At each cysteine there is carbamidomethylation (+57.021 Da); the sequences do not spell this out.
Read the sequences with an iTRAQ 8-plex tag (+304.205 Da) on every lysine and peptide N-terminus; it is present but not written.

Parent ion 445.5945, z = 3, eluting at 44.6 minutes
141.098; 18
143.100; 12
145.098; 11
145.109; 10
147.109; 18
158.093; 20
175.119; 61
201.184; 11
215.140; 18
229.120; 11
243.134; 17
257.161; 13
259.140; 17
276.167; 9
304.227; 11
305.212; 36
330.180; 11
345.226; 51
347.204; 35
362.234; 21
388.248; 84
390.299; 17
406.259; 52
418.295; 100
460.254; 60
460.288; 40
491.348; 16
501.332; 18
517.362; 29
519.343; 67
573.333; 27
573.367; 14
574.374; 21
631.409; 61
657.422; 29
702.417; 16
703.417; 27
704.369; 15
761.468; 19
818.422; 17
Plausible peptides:
1) LVNMLDAVR, probability 99%
Elemental formula: C51[13C]7H103N16[15N]O16S | Monoisotopic mass: 1333.7695 Da | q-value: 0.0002 | Source protein: Caveolae-associated protein 2 (Cavin2, Q63918) | Taxon: Mus musculus | Observed mass: 1333.762 Da
Peak assignments:
141.098; 18 "?"
143.100; 12 "?"
145.098; 11 "?"
145.109; 10 "?"
147.109; 18 "?"
158.093; 20 "y1-NH3+"
175.119; 61 "y1+"
201.184; 11 "?"
215.140; 18 "?"
229.120; 11 "LD internal"
243.134; 17 "?"
257.161; 13 "y2-NH3+"
259.140; 17 "?"
276.167; 9 "?"
304.227; 11 "?"
305.212; 36 "intact tag"
330.180; 11 "?"
345.226; 51 "y3+"
347.204; 35 "?"
362.234; 21 "?"
388.248; 84 "?"
390.299; 17 "a1+"
406.259; 52 "?"
418.295; 100 "b1+"
460.254; 60 "y4+"
460.288; 40 "?"
491.348; 16 "?"
501.332; 18 "?"
517.362; 29 "b2+"
519.343; 67 "?"
573.333; 27 "y5+"
573.367; 14 "?"
574.374; 21 "?"
631.409; 61 "b3+"
657.422; 29 "?"
702.417; 16 "?"
703.417; 27 "?"
704.369; 15 "y6+"
761.468; 19 "?"
818.422; 17 "y7+"

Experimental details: The analysed material came from Mus musculus. Experimental condition: material: cultured fibroblast cells; time: 24 h treatment; medium: DMEM with 10% fetal bovine serum; mixed in run: normal NIH-3T3 and Ras-transformed NIH-3T3 cells treated with vehicle (DMSO), geldanamycin, PU-H71 or pochoxime A. Protein cleavage by trypsin. Analysis was carried out on TripleTOF 5600.